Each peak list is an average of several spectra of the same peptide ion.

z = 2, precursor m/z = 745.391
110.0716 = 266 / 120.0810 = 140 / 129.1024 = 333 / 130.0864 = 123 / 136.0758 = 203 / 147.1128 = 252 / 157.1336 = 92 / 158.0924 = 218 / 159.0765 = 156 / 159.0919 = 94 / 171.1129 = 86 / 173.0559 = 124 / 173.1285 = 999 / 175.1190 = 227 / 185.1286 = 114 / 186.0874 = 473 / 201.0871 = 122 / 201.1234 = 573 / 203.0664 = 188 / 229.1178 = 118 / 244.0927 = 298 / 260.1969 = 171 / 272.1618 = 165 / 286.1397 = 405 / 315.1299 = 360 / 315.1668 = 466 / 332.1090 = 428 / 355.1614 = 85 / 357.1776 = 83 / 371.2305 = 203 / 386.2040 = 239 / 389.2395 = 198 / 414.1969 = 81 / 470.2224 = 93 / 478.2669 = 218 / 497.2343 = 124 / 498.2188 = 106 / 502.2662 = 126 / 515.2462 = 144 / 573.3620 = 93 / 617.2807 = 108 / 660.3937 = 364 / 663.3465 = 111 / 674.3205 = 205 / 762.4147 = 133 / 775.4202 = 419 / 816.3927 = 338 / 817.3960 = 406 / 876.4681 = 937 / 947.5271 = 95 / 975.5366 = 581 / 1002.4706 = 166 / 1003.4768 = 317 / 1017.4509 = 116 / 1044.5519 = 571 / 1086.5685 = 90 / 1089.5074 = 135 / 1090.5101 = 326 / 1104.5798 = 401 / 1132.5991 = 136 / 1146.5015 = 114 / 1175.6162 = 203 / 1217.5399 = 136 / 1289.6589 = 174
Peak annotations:
* 173.1285 = a2
* 876.4681 = y8
* 975.5366 = y9
* 201.1234 = b2
* 186.0874 = int NA
* 315.1668 = b3
* 775.4202 = y7
* 1104.5798 = y10
* 660.3937 = y6
* 315.1299 = int NAE
* 129.1024 = y1-H2O
* 147.1128 = y1
* 386.2040 = b4
* 158.0924 = int NA-CO
* 371.2305 = y3-H2O
* 1175.6162 = y11
* 389.2395 = y3
* 203.0664 = int N[Deamidated]S
* 1289.6589 = y12
* 260.1969 = y2
* 272.1618 = int SAI
* 159.0765 = int SA
* 515.2462 = b5
* 497.2343 = b5-H2O
* 130.0864 = y1-NH3
* 201.0871 = int AE
* 229.1178 = int EV
* 185.1286 = int AI
* 498.2188 = b5-NH3
* 573.3620 = y5
* 157.1336 = int AI-CO
* 1086.5685 = y10-H2O
* 414.1969 = int NAEV
Top candidate: SINAEVTN[Deamidated]SAIELK
Confidence: confident, 99%
Next best: none
Theoretical neutral mass: 1488.7672 Da | Matched intensity: 60% | Bond coverage: 11 of 13 | Source protein: Endoribonuclease YicC (yicC, P23839) | Residues: 260-273 | Taxon: Escherichia coli | Order not shown by the fragments: S1-I2, A10-I11

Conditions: Species: Escherichia coli. Method used for fragmentation: HCD.